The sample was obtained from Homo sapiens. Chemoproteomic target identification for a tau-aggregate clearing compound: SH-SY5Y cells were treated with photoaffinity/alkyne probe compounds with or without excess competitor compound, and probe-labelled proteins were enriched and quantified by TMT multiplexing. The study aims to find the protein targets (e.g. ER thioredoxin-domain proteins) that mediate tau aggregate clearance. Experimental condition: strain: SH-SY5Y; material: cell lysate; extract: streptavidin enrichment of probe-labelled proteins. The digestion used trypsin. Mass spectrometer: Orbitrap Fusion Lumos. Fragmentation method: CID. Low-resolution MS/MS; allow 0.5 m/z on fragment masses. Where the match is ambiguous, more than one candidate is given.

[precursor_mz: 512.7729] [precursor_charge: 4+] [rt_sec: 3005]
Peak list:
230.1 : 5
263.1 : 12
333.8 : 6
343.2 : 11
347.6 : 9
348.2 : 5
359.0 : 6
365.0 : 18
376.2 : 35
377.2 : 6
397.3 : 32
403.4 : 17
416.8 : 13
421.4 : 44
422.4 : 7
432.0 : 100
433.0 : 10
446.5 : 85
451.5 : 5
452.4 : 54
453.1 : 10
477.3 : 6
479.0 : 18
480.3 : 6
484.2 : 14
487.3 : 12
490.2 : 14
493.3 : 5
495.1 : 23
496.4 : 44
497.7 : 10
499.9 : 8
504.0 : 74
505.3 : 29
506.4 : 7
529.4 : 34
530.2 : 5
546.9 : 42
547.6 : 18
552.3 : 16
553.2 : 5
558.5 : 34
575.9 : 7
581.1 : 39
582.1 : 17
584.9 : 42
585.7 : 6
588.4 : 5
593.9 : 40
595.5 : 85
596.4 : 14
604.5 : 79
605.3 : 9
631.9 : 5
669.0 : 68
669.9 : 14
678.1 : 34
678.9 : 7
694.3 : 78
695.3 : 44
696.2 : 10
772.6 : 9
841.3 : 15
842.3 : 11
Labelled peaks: 432.0 -> y3++, 604.5 -> y6++, 694.3 -> b6+, 452.4 -> y7+++, 496.4 -> y4++, 421.4 -> b7++, 695.3 -> b6+ iso1, 546.9 -> y5++, 593.9 -> b10++, 581.1 -> b5+, 376.2 -> y1+, 678.1 -> y7++, 558.5 -> b12+++, 529.4 -> b9++, 505.3 -> y2+, 479.0 -> b8++, 403.4 -> y6+++, 582.1 -> b5+ iso1, 841.3 -> b7+, 490.2 -> y8+++, 487.3 -> y2-H2O+, 347.6 -> b6++, 772.6 -> b11++, 506.4 -> y2+ iso1, 377.2 -> y1+ iso1
Top candidate: HQEGEIFDTEK(+229.16)EK(+229.16), 99%
Calculated monoisotopic mass: 2047.0628 Da | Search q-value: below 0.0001 | Source protein: Large ribosomal subunit protein eL6 (RPL6, Q02878) | Protein positions: 227-239 | Taxon: Homo sapiens | Observed mass: 2047.062 Da